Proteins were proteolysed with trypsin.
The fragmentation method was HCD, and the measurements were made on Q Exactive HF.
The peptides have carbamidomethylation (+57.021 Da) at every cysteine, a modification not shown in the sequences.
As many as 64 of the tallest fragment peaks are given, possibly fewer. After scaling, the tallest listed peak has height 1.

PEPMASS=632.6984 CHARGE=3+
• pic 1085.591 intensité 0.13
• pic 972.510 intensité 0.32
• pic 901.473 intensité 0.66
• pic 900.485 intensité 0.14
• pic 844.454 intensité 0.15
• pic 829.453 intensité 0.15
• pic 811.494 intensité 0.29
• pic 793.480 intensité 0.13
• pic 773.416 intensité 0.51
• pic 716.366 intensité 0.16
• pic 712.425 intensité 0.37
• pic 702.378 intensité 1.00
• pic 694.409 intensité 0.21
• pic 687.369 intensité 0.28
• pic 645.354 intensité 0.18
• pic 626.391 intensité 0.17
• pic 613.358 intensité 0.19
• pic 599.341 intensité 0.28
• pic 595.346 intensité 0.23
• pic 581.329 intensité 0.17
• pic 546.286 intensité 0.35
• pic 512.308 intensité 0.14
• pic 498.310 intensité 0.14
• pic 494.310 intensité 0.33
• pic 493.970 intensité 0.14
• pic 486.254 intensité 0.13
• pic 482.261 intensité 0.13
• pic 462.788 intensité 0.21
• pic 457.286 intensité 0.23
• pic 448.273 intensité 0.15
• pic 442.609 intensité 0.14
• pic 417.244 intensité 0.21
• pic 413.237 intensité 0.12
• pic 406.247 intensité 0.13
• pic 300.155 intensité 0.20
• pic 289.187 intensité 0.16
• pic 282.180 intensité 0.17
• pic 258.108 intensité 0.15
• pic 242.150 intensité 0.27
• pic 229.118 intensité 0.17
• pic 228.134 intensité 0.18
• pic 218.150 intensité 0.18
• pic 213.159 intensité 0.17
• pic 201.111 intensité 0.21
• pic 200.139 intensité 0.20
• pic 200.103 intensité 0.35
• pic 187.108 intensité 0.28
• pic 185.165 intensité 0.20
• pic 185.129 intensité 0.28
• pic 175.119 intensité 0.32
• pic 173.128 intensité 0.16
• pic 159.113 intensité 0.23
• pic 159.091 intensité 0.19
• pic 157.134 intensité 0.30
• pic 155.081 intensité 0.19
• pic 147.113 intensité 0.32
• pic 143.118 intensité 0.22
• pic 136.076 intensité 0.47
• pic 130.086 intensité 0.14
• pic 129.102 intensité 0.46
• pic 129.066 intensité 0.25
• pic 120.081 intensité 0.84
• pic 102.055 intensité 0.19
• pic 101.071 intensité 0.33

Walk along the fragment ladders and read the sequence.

Charge 3+ and m/z 632.6984 put the neutral mass of the precursor at 1895.073 Da.

y series, reading in from the C-terminus, initial value water plus a proton (19.018):
y1 147.113: +128.095 = K
y2 218.150: +71.037 = A
y3 289.187: +71.037 = A
y4 417.244: +128.057 = Q
y5 546.286: +129.042 = E
y6 645.354: +99.068 = V
y7 702.378: +57.024 = G
y8 773.416: +71.038 = A
y9 844.454: +71.038 = A
y10 901.473: +57.019 = G
y11 972.510: +71.037 = A
y12 1085.591: +113.081 = L/I
Intact peptide (MH+) less the final y ion: 810.49 = a gap, not read here

b series, read from the N-terminus, starting from a proton (1.007):
b2 187.108: +186.101 = maybe S + V; order not shown
b 486.254: +299.146 = maybe L/I + W; order not shown
b 599.341: +113.087 = L/I
b 712.425: +113.084 = L/I
b 811.494: +99.069 = V

Reading, N- to C-terminus: [186.101 Da][299.146 Da]LLVLAGAAGVEQAAK (unresolved stretches are given as masses). Read L as L or I.

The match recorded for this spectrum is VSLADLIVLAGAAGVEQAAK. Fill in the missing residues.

186.101: VS, 186.100 by calculation
299.146: LAD, 299.148 by calculation
Its calculated mass is 1895.073 Da, and the precursor gives 1895.073.

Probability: 0.99
Assigned peaks: 101.071: Imm-Q, 102.055: Imm-E, 129.066: internal AG, 129.102: y(1)-H2O, 130.086: y(1)-NH3, 147.113: y(1), 157.134: internal LA-CO, 159.113: a(2), 185.129: internal LA, 185.165: internal IV-CO, 187.108: b(2), 200.103: internal QA, 200.139: y(2)-H2O, 213.159: internal IV, 218.150: y(2), 228.134: internal AGV, 229.118: internal DL, 242.150: internal LAG, 258.108: internal EQ, 282.180: b(3)-H2O, 289.187: y(3), 300.155: internal LAD, 413.237: internal LADL, 417.244: y(4), 486.254: b(5), 546.286: y(5), 581.329: b(6)-H2O, 599.341: b(6), 645.354: y(6), 694.409: b(7)-H2O, 702.378: y(7), 712.425: b(7), 773.416: y(8), 793.480: b(8)-H2O, 811.494: b(8), 844.454: y(9), 901.473: y(10), 972.510: y(11), 1085.591: y(12)